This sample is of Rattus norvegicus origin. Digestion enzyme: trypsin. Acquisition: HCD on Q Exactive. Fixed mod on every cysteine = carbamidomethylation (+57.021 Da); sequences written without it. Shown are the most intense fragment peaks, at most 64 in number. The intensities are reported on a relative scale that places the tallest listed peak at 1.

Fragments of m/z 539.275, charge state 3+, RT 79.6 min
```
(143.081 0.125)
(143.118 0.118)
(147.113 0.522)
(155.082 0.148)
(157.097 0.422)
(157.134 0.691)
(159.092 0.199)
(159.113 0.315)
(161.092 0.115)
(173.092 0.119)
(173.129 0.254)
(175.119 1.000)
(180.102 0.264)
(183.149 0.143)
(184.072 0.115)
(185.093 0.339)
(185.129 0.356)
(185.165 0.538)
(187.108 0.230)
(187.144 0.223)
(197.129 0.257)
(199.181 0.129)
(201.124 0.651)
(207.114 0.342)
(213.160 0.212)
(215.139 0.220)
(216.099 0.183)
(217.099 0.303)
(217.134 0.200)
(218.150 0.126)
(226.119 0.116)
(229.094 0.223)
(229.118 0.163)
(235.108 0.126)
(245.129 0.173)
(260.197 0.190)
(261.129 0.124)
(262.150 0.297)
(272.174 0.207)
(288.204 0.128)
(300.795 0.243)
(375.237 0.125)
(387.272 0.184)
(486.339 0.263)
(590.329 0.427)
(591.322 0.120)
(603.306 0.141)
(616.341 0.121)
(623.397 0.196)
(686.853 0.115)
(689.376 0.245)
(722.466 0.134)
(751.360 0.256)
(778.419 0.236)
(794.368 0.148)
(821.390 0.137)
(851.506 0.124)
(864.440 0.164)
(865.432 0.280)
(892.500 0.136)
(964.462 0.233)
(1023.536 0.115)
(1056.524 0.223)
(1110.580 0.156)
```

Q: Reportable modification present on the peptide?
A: No reportable modification.

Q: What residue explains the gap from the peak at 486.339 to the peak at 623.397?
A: Gap of 137.058 observed, consistent with residue mass 137.059 for histidine (H).

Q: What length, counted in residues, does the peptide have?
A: Residue count: 15.

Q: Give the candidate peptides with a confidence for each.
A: FSSPSSDADVHVLVR
Conf.: 0.99

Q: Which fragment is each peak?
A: {"175.119": "y1", "207.114": "a2", "217.099": "b2-H2O", "235.108": "b2", "387.272": "y3", "486.339": "y4", "623.397": "y5", "722.466": "y6", "1110.580": "y10"}